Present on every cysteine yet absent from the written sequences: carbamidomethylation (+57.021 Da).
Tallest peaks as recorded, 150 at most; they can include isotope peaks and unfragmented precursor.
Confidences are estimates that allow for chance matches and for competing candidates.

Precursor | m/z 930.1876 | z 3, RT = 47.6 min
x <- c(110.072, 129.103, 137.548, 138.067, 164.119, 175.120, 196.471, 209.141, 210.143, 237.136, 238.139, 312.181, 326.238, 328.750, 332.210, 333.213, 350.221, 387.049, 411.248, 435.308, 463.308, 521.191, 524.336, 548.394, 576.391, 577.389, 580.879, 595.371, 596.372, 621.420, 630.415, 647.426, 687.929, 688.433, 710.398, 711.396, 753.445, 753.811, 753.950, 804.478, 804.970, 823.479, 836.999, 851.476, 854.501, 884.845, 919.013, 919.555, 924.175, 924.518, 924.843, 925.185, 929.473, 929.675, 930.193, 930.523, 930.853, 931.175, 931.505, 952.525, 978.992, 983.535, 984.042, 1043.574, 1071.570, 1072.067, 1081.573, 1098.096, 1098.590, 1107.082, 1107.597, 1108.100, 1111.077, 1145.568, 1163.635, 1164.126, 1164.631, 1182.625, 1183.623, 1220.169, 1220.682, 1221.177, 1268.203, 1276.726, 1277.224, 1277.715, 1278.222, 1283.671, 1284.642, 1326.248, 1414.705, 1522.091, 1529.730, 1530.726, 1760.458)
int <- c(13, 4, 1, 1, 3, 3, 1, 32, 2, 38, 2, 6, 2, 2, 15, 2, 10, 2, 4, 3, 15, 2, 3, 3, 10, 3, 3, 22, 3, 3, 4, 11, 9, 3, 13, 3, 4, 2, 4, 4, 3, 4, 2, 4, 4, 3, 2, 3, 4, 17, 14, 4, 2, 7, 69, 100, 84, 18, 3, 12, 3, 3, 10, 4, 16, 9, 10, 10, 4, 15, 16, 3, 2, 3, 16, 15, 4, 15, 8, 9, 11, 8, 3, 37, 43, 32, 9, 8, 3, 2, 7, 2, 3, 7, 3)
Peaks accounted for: 175.120 is y1, 312.181 is y2, 411.248 is y3, 524.336 is y4, 595.371 is y5, 710.398 is y6, 823.479 is y7, 952.525 is y8, 1081.573 is y9, 1182.625 is y10, 1283.671 is y11, 1414.705 is y12, 1529.730 is y13, 978.992 is y17^2, 1071.570 is y19^2, 1107.082 is y20^2, 1163.635 is y21^2, 1220.169 is y22^2, 1276.726 is y23^2, 851.476 is y23^3, 1326.248 is y24^2, 237.136 is b2, 350.221 is b3, 463.308 is b4, 576.391 is b5, 647.426 is b6, 580.879 is b11^2, 630.415 is b12^2, 687.929 is b13^2, 753.445 is b14^2, 854.501 is b16^2, 919.013 is b17^2, 983.535 is b18^2, 1098.096 is y20-H2O^2, 1268.203 is y23-NH3^2, 332.210 is b3-H2O, 621.420 is b12-H2O^2, 209.141 is a2, 435.308 is a4, 548.394 is a5, 924.175 is p-H2O^3, 924.518 is p-NH3^3, 930.193 is p^3, 110.072 is H immonium, 210.143 is a2 13C, 238.139 is b2 13C, 333.213 is b3-H2O 13C, 596.372 is y5 13C, 688.433 is b13^2 13C, 711.396 is y6 13C, 753.950 is b14^2 13C, 930.523 is p^3 13C, 930.853 is p^3 13C2, 1072.067 is y19^2 13C, 1098.590 is y20-H2O^2 13C, 1183.623 is y10 13C, 1277.224 is y23^2 13C, 1277.715 is y23^2 13C2, 1278.222 is y23^2 13C3
Proposed peptides:
- HVLLLAGKSLKVDMTTEEIDALVHR - very high
Elemental formula: C123H210N34O37S
Calculated mass: 2787.5317 Da
Precursor error: +3.3 ppm
Intensity explained: 82%
Bonds covered: 21 of 24
Protein match: Methionine aminopeptidase 1D, mitochondrial (METAP1D, Q6UB28)
Species: Homo sapiens
Precursor neutral mass: 2787.541 Da
Residues whose order the peaks leave open: G7-K8, S9-K11

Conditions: Material from Homo sapiens was analysed. Proteolysis: trypsin. Fragmentation = HCD.